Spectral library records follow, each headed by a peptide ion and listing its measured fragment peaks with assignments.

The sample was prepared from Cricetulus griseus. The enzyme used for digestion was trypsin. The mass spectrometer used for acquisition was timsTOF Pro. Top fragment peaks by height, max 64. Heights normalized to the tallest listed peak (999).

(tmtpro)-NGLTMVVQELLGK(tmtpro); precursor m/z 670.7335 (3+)
110.061 47
117.104 47
120.081 181
121.078 41
136.076 30
142.078 36
143.140 45
157.099 56
167.087 108
171.145 58
174.139 35
183.143 40
215.143 46
230.164 45
233.181 41
253.244 871
257.257 946
258.112 62
259.260 999
261.270 915
263.276 874
267.290 774
272.123 27
281.128 64
305.209 116
315.198 64
317.185 76
335.164 35
345.287 36
345.718 33
372.166 35
389.146 60
395.230 57
404.280 28
419.257 29 b1+
423.200 31
425.174 70
451.320 54 y1+
461.272 59
476.283 72 b2+
508.340 385 y2+
517.370 36
561.365 63 a3+
589.362 159 b3+
621.423 256 y3+
635.450 65
646.391 177
672.399 275 b4-H2O+
689.407 38
690.406 659 b4+
731.493 25
734.511 90 y4+
793.447 53
803.451 169
811.452 26
821.448 672 b5+
826.475 27
844.588 25
845.565 72
863.550 40 y5+
920.517 316 b6+
991.610 27 y6+
1019.596 99 b7+
1275.669 34
Confidence: high, 99%

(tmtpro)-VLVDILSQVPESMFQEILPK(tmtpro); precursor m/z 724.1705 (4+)
120.082 286 immonium F
143.084 75
165.104 83
186.103 27
191.087 41
197.127 32 internal-VP
199.104 234
200.130 32
227.104 178 internal-PE
230.162 61
251.250 492
255.250 462
257.258 606
259.264 584
261.270 540
263.278 540
265.284 530
274.692 43 y2++
296.124 32 internal-PES-H2O
305.214 59 tag ion
311.167 32
314.135 75 internal-PES
345.258 33
361.130 30
365.223 57
366.234 29
367.281 28
388.152 47
401.241 76
404.284 78 b1+
405.178 31 internal-FQE
417.178 37
422.780 48
427.163 27
429.242 32
431.190 36
445.177 37 internal-PESM
451.321 123 y1+
517.365 145 b2+
547.368 32
548.372 800 y2+
564.249 44
592.245 65 internal-PESMF
609.270 43
616.435 134 b3+
623.249 27
661.455 249 y3+
720.304 95 internal-PESMFQ
730.462 41
731.461 999 b4+
774.540 69 y4+
816.552 52 a5+
821.346 36
831.336 56
844.545 518 b5+
849.344 192
903.582 32 y5+
957.631 130 b6+
962.427 55
1026.652 148 b7-H2O+
1044.662 140 b7+
1154.719 49 b8-H2O+
1172.721 44 b8+
1271.797 58 b9+
Confidence: high, 99%